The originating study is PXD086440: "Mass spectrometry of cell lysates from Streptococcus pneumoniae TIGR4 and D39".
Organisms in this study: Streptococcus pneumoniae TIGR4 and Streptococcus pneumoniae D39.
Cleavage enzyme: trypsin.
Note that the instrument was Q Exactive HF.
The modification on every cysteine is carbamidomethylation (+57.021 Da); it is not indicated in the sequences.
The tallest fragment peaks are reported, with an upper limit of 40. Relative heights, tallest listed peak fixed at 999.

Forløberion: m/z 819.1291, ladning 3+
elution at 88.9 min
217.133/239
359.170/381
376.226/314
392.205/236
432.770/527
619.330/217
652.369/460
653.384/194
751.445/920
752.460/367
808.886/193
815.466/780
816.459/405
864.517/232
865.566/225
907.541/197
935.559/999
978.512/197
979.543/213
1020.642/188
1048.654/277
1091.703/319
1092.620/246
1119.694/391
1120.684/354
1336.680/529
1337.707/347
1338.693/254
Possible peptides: {"REPVGIVLAIAPFNYPVNLSASK": 0.90}
Elemental formula: C114H183N29O31 | Theoretical neutral mass: 2454.3635 Da | Precursor error: +0.8 ppm | Bonds covered: 9 of 22 | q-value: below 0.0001 | Neutral mass: 2454.365 Da
Assigned peaks: 935.559 is b9 | 751.445 is b7 | 815.466 is y8 | 1336.680 is y12 | 432.770 is b8^2 | 652.369 is b6 | 1119.694 is b11 | 359.170 is int(PFN) | 376.226 is b7^2 | 1048.654 is b10 | 864.517 is b8 | 619.330 is y6 | 978.512 is y9